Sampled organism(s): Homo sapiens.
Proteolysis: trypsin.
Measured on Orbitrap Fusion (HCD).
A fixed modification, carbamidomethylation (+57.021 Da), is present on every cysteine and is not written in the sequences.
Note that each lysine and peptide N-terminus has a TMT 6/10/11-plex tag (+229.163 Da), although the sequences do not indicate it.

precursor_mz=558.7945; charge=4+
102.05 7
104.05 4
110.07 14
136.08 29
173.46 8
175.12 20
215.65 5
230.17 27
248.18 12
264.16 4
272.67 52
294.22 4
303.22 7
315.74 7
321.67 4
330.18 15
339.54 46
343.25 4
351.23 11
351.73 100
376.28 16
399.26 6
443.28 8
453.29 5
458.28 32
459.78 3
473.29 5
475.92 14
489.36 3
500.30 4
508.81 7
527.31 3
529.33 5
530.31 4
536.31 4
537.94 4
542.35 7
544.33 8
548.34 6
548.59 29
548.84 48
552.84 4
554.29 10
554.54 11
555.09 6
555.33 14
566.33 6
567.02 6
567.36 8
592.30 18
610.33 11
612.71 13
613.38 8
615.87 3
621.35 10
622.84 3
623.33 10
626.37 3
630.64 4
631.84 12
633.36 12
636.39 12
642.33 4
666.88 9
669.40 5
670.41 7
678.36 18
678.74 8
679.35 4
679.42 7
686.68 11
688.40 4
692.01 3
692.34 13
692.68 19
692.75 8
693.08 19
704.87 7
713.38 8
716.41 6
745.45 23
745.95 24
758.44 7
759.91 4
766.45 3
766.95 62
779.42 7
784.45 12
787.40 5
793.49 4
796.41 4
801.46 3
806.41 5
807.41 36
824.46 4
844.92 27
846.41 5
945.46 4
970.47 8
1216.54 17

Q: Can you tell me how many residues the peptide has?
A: Peptide length = 14 residues.

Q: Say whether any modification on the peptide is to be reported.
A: Yes, as follows: deamidation on N10.

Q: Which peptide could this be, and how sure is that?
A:
#1 IDYGEYMDKN(deam)NVRR 99%

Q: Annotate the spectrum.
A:
175.12: y1
215.65: y3++
544.33: y4
272.67: y4++
330.18: y5++
508.81: y6++
339.54: y6+++
566.33: y7++
631.84: y8++
713.38: y9++
475.92: y9+++
806.41: y11++
537.94: y11+++
592.30: y12+++
945.46: y13++
630.64: y13+++
343.25: b1
458.28: b2
621.35: b3
678.36: b4
807.41: b5
970.47: b6
1216.54: b8
787.40: b9++
844.92: b10++
686.68: b13+++
527.31: y4-NH3
264.16: y4-NH3++
642.33: y5-NH3
321.67: y5-NH3++
500.30: y6-NH3++
622.84: y8-H2O++
623.33: y8-NH3++
704.87: y9-NH3++
779.42: a5
554.29: parent-H2O++++
554.54: parent-NH3++++
473.29: internal DK
102.05: imm E
104.05: imm M
136.08: imm Y
230.17: whole tag

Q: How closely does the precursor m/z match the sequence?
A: Error in ppm: +3.5 (calculated m/z 558.7925).